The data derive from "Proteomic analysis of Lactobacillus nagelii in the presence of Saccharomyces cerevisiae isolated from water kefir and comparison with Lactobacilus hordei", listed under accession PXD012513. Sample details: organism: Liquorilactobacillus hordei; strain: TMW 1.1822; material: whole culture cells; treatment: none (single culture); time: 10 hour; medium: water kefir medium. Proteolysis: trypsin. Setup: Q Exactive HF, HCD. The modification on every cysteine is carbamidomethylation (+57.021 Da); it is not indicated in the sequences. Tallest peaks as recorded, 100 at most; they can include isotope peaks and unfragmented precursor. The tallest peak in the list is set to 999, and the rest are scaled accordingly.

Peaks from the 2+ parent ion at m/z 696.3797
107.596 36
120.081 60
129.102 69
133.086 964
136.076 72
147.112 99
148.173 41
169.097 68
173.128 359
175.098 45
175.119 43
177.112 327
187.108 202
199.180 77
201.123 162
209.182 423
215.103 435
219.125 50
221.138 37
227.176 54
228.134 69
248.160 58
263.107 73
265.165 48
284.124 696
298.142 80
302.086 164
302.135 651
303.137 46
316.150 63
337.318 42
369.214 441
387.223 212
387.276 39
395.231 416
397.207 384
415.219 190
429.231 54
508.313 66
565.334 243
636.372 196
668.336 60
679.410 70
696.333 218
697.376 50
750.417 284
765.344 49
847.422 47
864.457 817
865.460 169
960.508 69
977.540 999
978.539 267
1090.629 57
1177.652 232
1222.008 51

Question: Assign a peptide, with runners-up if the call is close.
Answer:
1. VDSIINNAGIFTK (0.99)

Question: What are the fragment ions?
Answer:
imm(F) 120.081
y1-H2O 129.102
y1 147.112
SI-CO internal 173.128
a2 187.108
II-CO internal 199.180
SI internal 201.123
b2 215.103
II internal 227.176
IN internal 228.134
y2 248.160
b3-H2O 284.124
DSI-H2O internal 298.142
b3 302.135
b3 M+1 303.137
DSI internal 316.150
a4 387.223
y3 395.231
b4-H2O 397.207
b4 415.219
y4 508.313
y5 565.334
y6 636.372
y7 750.417
y8 864.457
y8 M+1 865.460
y9-NH3 960.508
y9 977.540
y9 M+1 978.539
y10 1090.629
y11 1177.652

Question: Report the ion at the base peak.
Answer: You are looking at y9 at m/z 977.540, which corresponds to the last 9 residues (INNAGIFTK), charge 1+.

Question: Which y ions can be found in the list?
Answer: y1, y2, y3, y4, y5, y6, y7, y8, y9, y10 and y11.